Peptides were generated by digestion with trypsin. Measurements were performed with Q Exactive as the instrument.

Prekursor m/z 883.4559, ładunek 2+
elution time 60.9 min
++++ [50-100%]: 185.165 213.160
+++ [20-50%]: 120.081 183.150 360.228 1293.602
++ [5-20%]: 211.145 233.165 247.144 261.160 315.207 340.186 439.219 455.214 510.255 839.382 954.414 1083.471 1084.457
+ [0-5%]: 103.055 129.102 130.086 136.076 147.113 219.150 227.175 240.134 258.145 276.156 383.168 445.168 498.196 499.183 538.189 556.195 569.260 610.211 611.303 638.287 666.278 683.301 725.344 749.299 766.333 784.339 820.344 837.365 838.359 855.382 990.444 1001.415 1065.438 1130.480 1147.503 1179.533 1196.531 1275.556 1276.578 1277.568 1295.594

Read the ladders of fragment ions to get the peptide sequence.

The precursor appears at m/z 883.4559 with charge 2+; its neutral mass is 1764.897 Da.

y series read C-terminus first; origin at water plus a proton (19.018):
y1 147.113: +128.095 = K
y2 276.156: +129.043 = E
y3 439.219: +163.063 = Y
y4 510.255: +71.036 = A
y5 611.303: +101.048 = T
y6 725.344: +114.041 = N
y7 839.382: +114.038 = N
y8 954.414: +115.032 = D
y9 1083.471: +129.057 = E
y11 1293.602: +210.131 = maybe L/I + P; order not shown
Whole peptide (MH+) minus the last y ion: 472.30 = a gap, not read here

The b ions, taken from the N-terminus, build up from a proton (1.007):
b2 213.160: +212.153 = maybe L/I + V; order not shown
b3 360.228: +147.068 = F

The complement of y 1293.602 lies 113.08 from b 360.228: L/I

The steps fix <212.153>FL<210.131>EDNNTAYEK, where a mass stands for residues that they leave open. Each L may be isoleucine.

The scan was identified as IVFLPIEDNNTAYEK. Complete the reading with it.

The gap of 212.153 is IV, calculated 212.152.
The gap of 210.131 is PI, calculated 210.137.
Peptide mass: 1764.893 Da (calculated).

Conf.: 0.99
Assignments: 120.081 imm. F; 129.102 y1-18; 130.086 y1-17; 136.076 imm. Y; 147.113 y1; 183.150 int LP-28; 185.165 a2; 211.145 int LP; 213.160 b2; 219.150 int VF-28; 233.165 int FL-28; 247.144 int VF; 258.145 y2-18; 261.160 int FL; 276.156 y2; 340.186 int PIE; 360.228 b3; 439.219 y3; 445.168 int DNNT; 455.214 int PIED; 510.255 y4; 569.260 int PIEDN; 611.303 y5; 638.287 y11-18(2+); 683.301 int PIEDNN; 725.344 y6; 839.382 y7; 954.414 y8; 1065.438 y9-18; 1083.471 y9; 1179.533 y10-17; 1196.531 y10; 1276.578 y11-17; 1293.602 y11